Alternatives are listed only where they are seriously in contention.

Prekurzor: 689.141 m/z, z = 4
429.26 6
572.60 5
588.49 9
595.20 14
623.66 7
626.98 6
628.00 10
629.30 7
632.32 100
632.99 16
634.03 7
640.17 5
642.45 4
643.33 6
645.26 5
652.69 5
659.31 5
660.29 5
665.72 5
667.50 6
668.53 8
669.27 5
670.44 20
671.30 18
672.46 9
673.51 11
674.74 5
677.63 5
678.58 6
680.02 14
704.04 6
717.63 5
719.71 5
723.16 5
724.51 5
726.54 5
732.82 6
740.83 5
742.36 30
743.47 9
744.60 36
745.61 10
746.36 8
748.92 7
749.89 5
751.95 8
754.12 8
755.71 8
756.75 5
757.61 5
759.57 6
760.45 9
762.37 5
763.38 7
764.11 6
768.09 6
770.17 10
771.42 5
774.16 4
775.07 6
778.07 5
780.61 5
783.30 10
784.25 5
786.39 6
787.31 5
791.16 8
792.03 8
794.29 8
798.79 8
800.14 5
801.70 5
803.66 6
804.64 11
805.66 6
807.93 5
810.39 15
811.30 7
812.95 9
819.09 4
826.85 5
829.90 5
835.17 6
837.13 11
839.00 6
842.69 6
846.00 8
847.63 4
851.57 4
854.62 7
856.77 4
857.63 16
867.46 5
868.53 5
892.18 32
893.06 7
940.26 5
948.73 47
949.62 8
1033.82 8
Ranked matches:
- MIELDGTPNKEKLGANAILGVSLAVAK picked at isotope +1, 0.60
- MIELDGTPNKEKLGAN[Deamidated]AILGVSLAVAK, 0.15
- MIELDGTPN[Deamidated]KEKLGANAILGVSLAVAK, 0.10
- another sequence or form, 0.15
Precursor neutral mass: 2752.535 Da (M+1 peak)
Peak labels (first sequence):
948.73 b18(2+) or y19(2+)
744.60 y8
742.36 b7-18
857.63 y9
632.99 y19(3+) or b18(3+)
595.20 b17(3+) or y18(3+)
837.13 y25(3+)
745.61 y8 iso1
760.45 b7
743.47 b7-18 iso1
588.49 y6
1033.82 b20(2+)

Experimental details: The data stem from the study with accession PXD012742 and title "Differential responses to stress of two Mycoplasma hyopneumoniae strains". Species in the dataset: Mesomycoplasma hyopneumoniae J and Mesomycoplasma hyopneumoniae 7448. Experimental condition: strain: 7448; treatment: control (no stress). The digestion used trypsin. The instrument was LTQ Orbitrap Elite, and the fragmentation method was CID. Fragment m/z values are accurate only to about 0.5.